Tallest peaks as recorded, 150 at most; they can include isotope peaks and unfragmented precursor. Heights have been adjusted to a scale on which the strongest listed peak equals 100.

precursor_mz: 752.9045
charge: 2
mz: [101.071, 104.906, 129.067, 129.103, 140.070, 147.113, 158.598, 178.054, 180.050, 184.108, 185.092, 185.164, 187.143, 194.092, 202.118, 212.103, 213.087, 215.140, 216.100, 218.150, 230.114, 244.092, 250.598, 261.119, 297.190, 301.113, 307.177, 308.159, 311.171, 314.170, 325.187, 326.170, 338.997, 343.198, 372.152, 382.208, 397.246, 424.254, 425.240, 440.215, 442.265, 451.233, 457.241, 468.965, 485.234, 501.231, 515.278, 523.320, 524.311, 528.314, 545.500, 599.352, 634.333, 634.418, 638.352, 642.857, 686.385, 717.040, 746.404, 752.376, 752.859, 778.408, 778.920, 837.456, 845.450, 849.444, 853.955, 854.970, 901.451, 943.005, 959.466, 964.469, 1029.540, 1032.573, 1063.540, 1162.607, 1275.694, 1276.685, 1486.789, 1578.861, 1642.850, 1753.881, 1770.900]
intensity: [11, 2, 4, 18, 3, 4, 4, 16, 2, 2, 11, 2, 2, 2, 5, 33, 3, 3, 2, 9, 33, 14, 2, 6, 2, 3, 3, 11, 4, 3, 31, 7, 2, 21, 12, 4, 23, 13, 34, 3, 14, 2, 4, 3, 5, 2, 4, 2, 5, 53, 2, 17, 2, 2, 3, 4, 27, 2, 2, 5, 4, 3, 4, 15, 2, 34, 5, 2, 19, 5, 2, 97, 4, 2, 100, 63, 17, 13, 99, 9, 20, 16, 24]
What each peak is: a1 at 101.071, y1-H2O at 129.103, y1 at 147.113, internal TI-CO at 187.143, a2 at 202.118, b2-H2O at 212.103, b2-NH3 at 213.087, internal TI at 215.140, y2 at 218.150, b2 at 230.114, internal PNV at 311.171, internal VVD at 314.170, b3-H2O at 325.187, b3-NH3 at 326.170, b3 at 343.198, internal APNV at 382.208, b4-H2O at 424.254, b4-NH3 at 425.240, b4 at 442.265, b5-H2O at 523.320, b5-NH3 at 524.311, y5 at 528.314, y6 at 599.352, y12 2+ at 638.352, y7 at 686.385, y8 at 849.444, y9 at 964.469, y10 at 1063.540, y11 at 1162.607, y12 at 1275.694
Peptide candidates:
1. QTIVVDYSAPNVAK - 99%
Mods: none; Formula: C67H109N17O22; Monoisotopic mass: 1503.7933 Da; Mass error: +0.8 ppm; Explained intensity: 62%; Backbone bonds with an ion: 10 of 13; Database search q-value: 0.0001; Neutral mass: 1503.794 Da; Order not shown by the fragments: Q1-T2, P10-V12

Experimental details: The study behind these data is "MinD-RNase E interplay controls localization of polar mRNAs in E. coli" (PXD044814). Sample source (organism): Escherichia coli. Recorded for this sample: strain: chi1488 (minicell-producing); material: minicells (cell poles); extract: anti-GFP pull-down of MS2-GFP-bound RNA, on-bead tryptic digest. The digestion used trypsin. Instrument for these spectra: Q Exactive Plus. Peaks come from MaxQuant's processed lists, in which most multiply charged fragments are given as 1+.